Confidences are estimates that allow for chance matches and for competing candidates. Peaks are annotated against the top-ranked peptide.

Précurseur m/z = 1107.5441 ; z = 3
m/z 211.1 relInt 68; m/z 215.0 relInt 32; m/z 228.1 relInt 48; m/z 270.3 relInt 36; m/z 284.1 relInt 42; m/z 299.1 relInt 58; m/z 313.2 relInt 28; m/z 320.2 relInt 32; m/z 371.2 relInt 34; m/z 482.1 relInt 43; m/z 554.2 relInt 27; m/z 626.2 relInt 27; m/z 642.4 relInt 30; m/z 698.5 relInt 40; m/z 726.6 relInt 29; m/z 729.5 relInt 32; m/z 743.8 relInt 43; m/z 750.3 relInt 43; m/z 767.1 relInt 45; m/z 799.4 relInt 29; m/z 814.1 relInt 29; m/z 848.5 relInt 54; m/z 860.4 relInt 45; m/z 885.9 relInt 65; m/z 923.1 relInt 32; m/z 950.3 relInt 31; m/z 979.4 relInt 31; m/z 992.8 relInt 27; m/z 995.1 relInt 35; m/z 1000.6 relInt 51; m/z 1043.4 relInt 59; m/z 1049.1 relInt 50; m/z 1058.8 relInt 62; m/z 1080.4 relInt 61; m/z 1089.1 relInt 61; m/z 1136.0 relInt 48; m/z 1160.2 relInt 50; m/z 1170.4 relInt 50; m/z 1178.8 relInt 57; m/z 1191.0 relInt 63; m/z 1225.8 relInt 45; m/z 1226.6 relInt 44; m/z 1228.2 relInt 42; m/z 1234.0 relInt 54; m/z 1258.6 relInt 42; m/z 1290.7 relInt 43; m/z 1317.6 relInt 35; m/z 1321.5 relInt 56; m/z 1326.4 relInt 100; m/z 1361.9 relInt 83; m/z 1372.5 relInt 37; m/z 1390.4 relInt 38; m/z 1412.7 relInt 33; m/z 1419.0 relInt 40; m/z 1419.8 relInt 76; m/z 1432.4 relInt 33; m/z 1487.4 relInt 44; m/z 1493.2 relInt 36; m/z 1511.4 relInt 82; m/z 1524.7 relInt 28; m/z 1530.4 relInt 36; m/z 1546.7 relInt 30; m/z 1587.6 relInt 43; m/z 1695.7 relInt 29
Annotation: no ion series assigned
Candidate sequences: unassigned
Observed mass: 3319.610 Da

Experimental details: This sample is of Mus musculus origin. Sample conditions: strain: Swiss; material: brain synaptic membrane fraction; time: postnatal day 15; extract: co-immunoprecipitation, on-bead tryptic digest. The proteins had been digested by trypsin. Acquisition details: instrument Orbitrap Fusion, fragmentation HCD. MS2 resolution: low (0.5 m/z tolerance).